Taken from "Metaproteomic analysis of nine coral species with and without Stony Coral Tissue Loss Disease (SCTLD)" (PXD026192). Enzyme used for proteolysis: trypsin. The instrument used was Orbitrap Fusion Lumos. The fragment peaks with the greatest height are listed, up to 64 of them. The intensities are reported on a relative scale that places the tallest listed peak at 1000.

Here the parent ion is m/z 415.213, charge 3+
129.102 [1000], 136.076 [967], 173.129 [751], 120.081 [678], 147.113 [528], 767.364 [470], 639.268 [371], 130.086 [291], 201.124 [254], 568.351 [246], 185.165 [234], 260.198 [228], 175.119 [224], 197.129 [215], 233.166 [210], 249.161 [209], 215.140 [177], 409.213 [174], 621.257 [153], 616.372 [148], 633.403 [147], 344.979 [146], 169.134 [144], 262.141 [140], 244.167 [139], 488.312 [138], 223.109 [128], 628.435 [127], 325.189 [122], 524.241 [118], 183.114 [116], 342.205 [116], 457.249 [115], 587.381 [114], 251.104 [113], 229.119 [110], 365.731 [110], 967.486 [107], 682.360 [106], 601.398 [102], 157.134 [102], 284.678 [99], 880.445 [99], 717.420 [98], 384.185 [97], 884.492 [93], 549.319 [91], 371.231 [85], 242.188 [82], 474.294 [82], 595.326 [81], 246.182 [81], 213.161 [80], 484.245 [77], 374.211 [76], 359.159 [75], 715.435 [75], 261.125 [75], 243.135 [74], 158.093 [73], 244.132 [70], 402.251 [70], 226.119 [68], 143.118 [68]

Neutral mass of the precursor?
The m/z less the proton mass (1.00728), all multiplied by 3, is 1242.617 Da.

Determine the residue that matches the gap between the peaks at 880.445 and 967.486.
It works out to 87.041, which fits serine (S) (residue mass 87.032).

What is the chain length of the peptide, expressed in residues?
10 residues long.

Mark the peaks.
y1 +K 147.113, y2 +D 262.141, y3 +F 409.213, y4 +D 524.241, y5 +D 639.268, y6 +K 767.364, y6^2 384.185, y7 +I 880.445, y8 +S 967.486, y8^2 484.245, y1-H2O 129.102, y1-NH3 130.086, y2-H2O 244.132, y5-H2O 621.257, a2 249.161, KDD internal 359.159, Imm-F 120.081, Imm-Y 136.076

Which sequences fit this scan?
IYSIKDDFDK
Confidence: almost certain

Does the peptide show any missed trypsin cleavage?
1: after K5.

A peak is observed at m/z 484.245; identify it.
m/z 484.245 corresponds to y8^2, i.e. the last 8 residues (SIKDDFDK), charge 2+.